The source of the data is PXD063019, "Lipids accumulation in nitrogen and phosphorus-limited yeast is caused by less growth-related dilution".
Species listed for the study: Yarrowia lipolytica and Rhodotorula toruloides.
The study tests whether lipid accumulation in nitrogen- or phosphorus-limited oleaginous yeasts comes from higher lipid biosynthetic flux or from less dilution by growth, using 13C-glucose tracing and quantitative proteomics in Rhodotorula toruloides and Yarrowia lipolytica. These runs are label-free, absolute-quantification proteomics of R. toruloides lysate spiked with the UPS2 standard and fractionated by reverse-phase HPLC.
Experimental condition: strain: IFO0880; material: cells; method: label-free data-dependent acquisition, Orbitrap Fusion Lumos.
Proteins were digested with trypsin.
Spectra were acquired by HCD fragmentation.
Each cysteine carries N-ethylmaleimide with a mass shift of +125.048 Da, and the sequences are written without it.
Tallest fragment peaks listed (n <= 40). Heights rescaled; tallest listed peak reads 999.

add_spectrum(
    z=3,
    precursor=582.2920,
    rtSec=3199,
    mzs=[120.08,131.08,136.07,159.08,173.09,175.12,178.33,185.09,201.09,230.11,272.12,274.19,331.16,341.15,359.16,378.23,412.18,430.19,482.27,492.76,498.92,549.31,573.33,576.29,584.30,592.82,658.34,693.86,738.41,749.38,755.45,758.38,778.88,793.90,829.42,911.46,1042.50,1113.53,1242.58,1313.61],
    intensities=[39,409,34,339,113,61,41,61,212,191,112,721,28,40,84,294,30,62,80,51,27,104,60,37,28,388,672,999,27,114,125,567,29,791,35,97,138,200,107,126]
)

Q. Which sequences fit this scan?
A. SAAEAMSLNDPIRDVR
Estimated confidence: 0.99

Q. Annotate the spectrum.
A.
a(2)	131.08
b(2)	159.08
int. AE-CO	173.09
y(1)	175.12
int. AE	201.09
b(3)	230.11
int. AAE	272.12
y(2)	274.19
a(4)	331.16
b(4)-H2O	341.15
b(4)	359.16
y(6) 2+	378.23
b(5)-H2O	412.18
b(5)	430.19
int. DPIR	482.27
y(8) 2+	492.76
y(9) 2+	549.31
precursor-H2O 3+	576.29
y(10)-NH3 2+	584.30
y(10) 2+	592.82
y(11) 2+	658.34
y(12) 2+	693.86
y(13)-H2O 2+	749.38
y(6)	755.45
y(13) 2+	758.38
y(14) 2+	793.90
y(15) 2+	829.42

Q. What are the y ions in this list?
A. y1, y2, y6, y8, y9, y10, y11, y12, y13, y14 and y15.

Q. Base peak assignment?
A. The ion y(12) 2+ gives the peak at m/z 693.86; it corresponds to the last 12 residues (AMSLNDPIRDVR), charge 2+.

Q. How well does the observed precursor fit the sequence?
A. Theoretical m/z = 582.2931, thus error = -1.8 ppm.